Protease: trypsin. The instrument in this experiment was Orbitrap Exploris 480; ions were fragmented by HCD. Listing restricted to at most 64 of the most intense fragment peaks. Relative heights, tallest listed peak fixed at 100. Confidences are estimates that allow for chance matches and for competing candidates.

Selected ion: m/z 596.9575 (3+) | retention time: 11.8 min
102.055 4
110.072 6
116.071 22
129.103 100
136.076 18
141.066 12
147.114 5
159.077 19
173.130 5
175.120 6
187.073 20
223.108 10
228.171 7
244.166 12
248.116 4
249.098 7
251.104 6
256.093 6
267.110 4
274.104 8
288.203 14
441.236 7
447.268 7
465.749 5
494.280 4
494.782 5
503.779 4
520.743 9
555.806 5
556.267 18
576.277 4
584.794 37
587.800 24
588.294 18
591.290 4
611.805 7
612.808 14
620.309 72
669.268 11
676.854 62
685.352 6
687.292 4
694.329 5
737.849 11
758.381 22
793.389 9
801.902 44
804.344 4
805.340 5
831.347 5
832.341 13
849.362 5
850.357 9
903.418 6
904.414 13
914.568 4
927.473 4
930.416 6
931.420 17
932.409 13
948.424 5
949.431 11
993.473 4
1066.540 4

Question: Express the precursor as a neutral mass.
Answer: 1787.851 Da, the result of (m/z minus 1.00728) times 3.

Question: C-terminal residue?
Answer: K (lysine).

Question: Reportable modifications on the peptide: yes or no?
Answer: Modifications to report: none.

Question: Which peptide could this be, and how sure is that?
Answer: GESYLAGTEYRDSGRK
Assignment confidence: high, 99%

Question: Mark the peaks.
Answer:
* 102.055 = Imm-E
* 129.103 = y1-H2O
* 136.076 = Imm-Y
* 147.114 = y1
* 159.077 = a2
* 187.073 = b2
* 223.108 = int SY-CO
* 251.104 = int SY
* 256.093 = b3-H2O
* 274.104 = b3
* 441.236 = y7(2+)
* 447.268 = y4
* 576.277 = y10-NH3(2+)
* 584.794 = y10(2+)
* 591.290 = precursor-NH3(3+)
* 611.805 = y11-NH3(2+)
* 620.309 = y11(2+)
* 676.854 = y12(2+)
* 758.381 = y13(2+)
* 793.389 = y14-NH3(2+)
* 801.902 = y14(2+)
* 993.473 = y8-NH3

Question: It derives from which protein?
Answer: Uncharacterized protein (DEACI_1334, A0A8S0XWF9), residues 2 to 17.